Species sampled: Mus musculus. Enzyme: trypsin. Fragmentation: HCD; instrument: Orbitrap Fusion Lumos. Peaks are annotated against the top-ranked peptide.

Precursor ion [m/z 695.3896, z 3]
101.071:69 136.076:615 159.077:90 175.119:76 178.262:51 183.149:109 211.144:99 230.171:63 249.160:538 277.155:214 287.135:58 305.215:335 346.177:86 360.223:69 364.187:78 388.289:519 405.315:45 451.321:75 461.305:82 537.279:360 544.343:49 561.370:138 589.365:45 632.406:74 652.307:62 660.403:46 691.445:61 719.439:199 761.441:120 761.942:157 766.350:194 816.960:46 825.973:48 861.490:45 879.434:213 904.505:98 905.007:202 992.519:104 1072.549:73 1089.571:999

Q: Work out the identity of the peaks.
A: imm. Q = 101.071; imm. Y = 136.076; int SA = 159.077; y1 = 175.119; int PL-CO = 183.149; int PL = 211.144; a2 = 249.160; b2 = 277.155; int SAQ = 287.135; whole tag = 305.215; b3-H2O = 346.177; b3 = 364.187; y4 = 537.279; int QK(+304.21) = 561.370; int AQK(+304.21) = 632.406; y5 = 652.307; int SAQK(+304.21) = 719.439; y10^2+ = 761.441; y10^2+ iso1 = 761.942; y6 = 766.350; y11-NH3^2+ = 816.960; y7 = 879.434; y13^2+ = 904.505; y13^2+ iso1 = 905.007; y8 = 992.519; y9-NH3 = 1072.549; y9 = 1089.571

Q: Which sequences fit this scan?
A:
* YLSAQK(+304.21)PLLNDSQFR (prob. 99%)

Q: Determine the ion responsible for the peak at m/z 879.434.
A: Peak m/z 879.434 -> y7: the last 7 residues (LNDSQFR), charge 1+.